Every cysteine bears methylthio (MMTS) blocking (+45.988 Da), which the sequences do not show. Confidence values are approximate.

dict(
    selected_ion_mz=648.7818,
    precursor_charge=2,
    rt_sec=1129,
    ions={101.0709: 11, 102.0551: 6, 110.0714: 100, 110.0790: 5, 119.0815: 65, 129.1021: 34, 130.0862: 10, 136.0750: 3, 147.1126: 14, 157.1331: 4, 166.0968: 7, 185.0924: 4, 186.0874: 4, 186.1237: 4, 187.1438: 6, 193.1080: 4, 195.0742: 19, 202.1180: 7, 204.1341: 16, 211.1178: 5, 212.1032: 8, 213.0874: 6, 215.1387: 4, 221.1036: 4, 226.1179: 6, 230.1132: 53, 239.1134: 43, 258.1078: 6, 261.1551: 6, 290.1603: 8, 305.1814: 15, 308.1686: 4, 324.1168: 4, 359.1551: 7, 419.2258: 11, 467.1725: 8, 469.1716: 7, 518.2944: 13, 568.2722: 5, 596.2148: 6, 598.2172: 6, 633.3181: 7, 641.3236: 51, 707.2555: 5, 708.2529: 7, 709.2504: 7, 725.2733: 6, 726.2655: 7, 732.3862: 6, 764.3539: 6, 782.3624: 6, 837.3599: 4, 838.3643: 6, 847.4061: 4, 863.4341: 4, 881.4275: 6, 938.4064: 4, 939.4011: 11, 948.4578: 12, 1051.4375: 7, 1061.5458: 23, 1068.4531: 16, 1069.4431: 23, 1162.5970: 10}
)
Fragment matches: 147.1126 -> y1+ +K; 261.1551 -> y2+ +N; 467.1725 -> y4+ +GC; 596.2148 -> y5+ +E; 837.3599 -> y7+ +LQ; 938.4064 -> y8+ +T; 230.1132 -> b2+ +TQ; 359.1551 -> b3+ +E; 129.1021 -> y1-H2O+; 130.0862 -> y1-NH3+; 212.1032 -> b2-H2O+; 213.0874 -> b2-NH3+; 202.1180 -> a2+; 101.0709 -> immonium Q; 102.0551 -> immonium E
Top hit: TQETLQEGCNK (very strong, 99%)
Modifications: only the fixed ones
Formula: C50H85N15O21S2
Calculated monoisotopic mass: 1295.5486 Da
Source protein: Succinate dehydrogenase [ubiquinone] flavoprotein subunit, mitochondrial (LOC103524445, A0A3Q0IHL7)
Residues: 525-535
Taxon: Diaphorina citri
Measured neutral mass: 1295.549 Da

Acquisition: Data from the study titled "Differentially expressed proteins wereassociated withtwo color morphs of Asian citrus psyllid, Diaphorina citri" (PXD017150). The sample analysed here came from Diaphorina citri. The enzyme used for digestion was trypsin. Tandem mass spectra were obtained on Q Exactive.